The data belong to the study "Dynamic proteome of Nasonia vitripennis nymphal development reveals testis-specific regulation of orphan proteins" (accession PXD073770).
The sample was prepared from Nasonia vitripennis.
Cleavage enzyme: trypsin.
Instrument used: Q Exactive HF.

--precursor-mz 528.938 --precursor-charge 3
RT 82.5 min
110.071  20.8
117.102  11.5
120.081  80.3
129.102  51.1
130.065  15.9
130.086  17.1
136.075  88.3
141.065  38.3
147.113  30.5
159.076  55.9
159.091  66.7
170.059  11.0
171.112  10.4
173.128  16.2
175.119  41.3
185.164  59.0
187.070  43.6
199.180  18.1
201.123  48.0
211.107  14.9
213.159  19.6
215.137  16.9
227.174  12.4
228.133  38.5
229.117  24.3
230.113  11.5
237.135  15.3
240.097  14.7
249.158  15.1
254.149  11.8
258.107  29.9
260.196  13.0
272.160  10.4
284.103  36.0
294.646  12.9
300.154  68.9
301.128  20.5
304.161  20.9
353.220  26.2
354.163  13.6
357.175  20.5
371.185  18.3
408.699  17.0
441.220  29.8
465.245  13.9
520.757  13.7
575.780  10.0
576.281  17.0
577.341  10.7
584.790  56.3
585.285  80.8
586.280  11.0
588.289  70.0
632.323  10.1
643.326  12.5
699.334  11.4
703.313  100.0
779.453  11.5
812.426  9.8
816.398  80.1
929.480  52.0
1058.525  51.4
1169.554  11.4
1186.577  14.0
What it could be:
#1 ADLVQELLDFHER 0.99
Mods: none
Backbone bonds with an ion: 11 of 12
From protein: tRNA dimethylallyltransferase (100120934, A0A7M7IYK4)
Organism: Nasonia vitripennis
Measured neutral mass: 1583.792 Da
Residues whose order the peaks leave open: A1-D2
Peak labels:
703.313,y5
585.285,y9-NH3^2+
120.081,F immonium
816.398,y6
588.289,y4
300.154,b3
185.164,internal LV-CO
584.790,y9-H2O^2+
159.076,a2
929.480,y7
1058.525,y8
201.123,internal DL-CO
187.070,b2
175.119,y1
228.133,internal VQ
258.107,internal QE
441.220,y3
229.117,internal DL
304.161,y2
110.071,H immonium
357.175,internal VQE
213.159,internal LV
199.180,internal LL-CO
408.699,y6^2+
240.097,internal QE-H2O
1186.577,y9
465.245,y7^2+
520.757,y8-H2O^2+
294.646,y4^2+
643.326,y10^2+
227.174,internal LL
230.113,internal QE-CO
1169.554,y9-NH3
272.160,a3
632.323,b11-H2O^2+